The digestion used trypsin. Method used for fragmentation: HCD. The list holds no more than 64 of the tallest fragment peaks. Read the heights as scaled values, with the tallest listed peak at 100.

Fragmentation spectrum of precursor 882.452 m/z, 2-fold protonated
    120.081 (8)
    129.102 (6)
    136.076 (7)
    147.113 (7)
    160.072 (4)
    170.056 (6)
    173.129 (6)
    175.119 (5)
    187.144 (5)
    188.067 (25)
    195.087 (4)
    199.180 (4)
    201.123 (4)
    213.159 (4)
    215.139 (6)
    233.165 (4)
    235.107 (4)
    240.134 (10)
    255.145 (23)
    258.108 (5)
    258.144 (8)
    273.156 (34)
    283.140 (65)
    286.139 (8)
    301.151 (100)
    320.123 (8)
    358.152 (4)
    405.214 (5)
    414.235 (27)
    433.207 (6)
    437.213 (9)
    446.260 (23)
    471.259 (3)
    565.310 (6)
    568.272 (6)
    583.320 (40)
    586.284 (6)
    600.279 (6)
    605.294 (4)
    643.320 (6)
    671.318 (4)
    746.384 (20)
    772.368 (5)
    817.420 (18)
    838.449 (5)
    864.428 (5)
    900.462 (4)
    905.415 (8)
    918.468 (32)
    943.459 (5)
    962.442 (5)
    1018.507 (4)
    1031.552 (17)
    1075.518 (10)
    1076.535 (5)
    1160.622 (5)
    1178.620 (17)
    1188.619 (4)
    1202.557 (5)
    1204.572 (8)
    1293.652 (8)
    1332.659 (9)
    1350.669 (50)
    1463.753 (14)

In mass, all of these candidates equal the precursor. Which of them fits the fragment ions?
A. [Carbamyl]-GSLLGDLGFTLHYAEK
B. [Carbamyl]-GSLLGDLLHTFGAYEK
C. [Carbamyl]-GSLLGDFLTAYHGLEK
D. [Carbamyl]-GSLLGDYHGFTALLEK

C
Number of matched b and y ions: 10 for A, 10 for B, 16 for C and 10 for D.

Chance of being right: 0.99
Peak assignments: b3 (301.151); b3-H2O (283.140); y12 (1350.669); y5 (583.320); a3 (273.156); y8 (918.468); b4 (414.235); b2 (188.067); y4 (446.260); y6 (746.384); y7 (817.420); y10 (1178.620); y9 (1031.552); y13 (1463.753); internal HGLE (437.213); y12-H2O (1332.659); internal LGD (286.139); y2-H2O (258.144); y11 (1293.652); imm. F (120.081); internal GDF (320.123); imm. Y (136.076); y1 (147.113); b6 (586.284); internal LGDF (433.207); b2-H2O (170.056); b6-H2O (568.272); y5-H2O (565.310); internal LT (215.139); y1-H2O (129.102); internal SL-CO (173.129); internal LT-CO (187.144); internal SL (201.123); y8-H2O (900.462); internal HG (195.087); a2 (160.072); internal YHG (358.152); internal AY (235.107); b5 (471.259)